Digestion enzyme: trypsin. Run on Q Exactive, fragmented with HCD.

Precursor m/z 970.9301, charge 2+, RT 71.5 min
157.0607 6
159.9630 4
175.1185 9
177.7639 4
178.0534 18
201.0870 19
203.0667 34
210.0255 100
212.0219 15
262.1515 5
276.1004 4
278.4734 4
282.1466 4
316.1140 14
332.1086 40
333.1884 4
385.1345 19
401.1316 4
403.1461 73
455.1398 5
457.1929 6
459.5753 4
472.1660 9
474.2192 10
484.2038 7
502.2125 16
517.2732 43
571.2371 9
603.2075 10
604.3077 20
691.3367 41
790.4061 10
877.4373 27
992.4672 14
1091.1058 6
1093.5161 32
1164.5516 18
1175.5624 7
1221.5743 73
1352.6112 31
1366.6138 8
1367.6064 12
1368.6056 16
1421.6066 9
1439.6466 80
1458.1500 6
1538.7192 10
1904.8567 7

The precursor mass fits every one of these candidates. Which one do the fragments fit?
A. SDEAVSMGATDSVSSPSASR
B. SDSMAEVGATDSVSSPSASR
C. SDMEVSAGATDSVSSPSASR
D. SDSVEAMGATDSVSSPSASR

Best fit: A
Matched ions (b and y): 19 for A, 13 for B, 13 for C and 14 for D.

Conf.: almost certain, 99%
Fragment matches: 175.12 y1, 201.09 int EA, 203.07 b2, 262.15 y2, 276.10 int SMG, 316.11 int DEA, 332.11 b3, 333.19 y3, 385.13 b4-H2O, 403.15 b4, 474.22 a5, 484.20 b5-H2O, 502.21 b5, 517.27 y5, 571.24 b6-H2O, 604.31 y6, 691.34 y7, 790.41 y8, 877.44 y9, 992.47 y10, 1093.52 y11, 1164.55 y12, 1221.57 y13, 1352.61 y14, 1439.65 y15, 1538.72 y16